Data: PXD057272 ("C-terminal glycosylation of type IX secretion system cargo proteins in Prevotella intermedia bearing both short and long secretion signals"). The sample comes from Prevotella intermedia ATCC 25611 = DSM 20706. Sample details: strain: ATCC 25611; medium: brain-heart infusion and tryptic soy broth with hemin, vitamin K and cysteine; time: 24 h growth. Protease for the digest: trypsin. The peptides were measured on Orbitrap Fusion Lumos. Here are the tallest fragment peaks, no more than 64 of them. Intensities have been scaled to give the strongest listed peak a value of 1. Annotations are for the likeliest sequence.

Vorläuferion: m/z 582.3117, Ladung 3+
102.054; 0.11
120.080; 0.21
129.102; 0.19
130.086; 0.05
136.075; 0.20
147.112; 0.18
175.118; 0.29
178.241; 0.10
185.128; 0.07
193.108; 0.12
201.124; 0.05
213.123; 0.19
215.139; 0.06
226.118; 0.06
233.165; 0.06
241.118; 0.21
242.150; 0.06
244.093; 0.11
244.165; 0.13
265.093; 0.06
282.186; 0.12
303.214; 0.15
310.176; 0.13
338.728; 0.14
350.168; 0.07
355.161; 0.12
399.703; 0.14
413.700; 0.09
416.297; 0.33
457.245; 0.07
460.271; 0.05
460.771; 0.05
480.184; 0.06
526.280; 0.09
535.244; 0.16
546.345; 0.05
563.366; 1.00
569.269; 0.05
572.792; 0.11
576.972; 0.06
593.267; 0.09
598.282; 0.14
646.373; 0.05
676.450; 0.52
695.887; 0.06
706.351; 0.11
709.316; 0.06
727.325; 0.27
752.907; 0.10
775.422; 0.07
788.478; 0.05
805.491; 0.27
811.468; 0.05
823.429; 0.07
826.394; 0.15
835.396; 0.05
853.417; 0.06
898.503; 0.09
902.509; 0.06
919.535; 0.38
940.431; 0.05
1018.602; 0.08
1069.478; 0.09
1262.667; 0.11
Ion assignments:
175.118  y1 +R
303.214  y2 +K
416.297  y3 +I
563.366  y4 +F
282.186  y4²⁺
676.450  y5 +L
338.728  y5²⁺
805.491  y6 +E
919.535  y7 +N
460.271  y7²⁺
1018.602  y8 +V
1262.667  y10 +DE
695.887  y11²⁺ +K
752.907  y12²⁺ +N
241.118  b2 +[Delta:H(2)C(2)]-VD
355.161  b3 +N
598.282  b5 +KD
727.325  b6 +E
826.394  b7 +V
413.700  b7²⁺
940.431  b8 +N
1069.478  b9 +E
535.244  b9²⁺
902.509  y7-NH3
709.316  b6-H2O
213.123  a2
244.093  int(NE)
102.054  imm(E)
120.080  imm(F)
460.771  y7²⁺ 13C
Shortlist:
  [Delta:H(2)C(2)]-VDNKDEVNELFIKR [high]
Modifications: an acetaldehyde adduct on the N-terminus
Theoretical neutral mass: 1743.9155 Da
Matched intensity: 66%
Bonds covered: 12 of 13
Neutral mass: 1743.913 Da
Residues the ladder does not order: V1-D2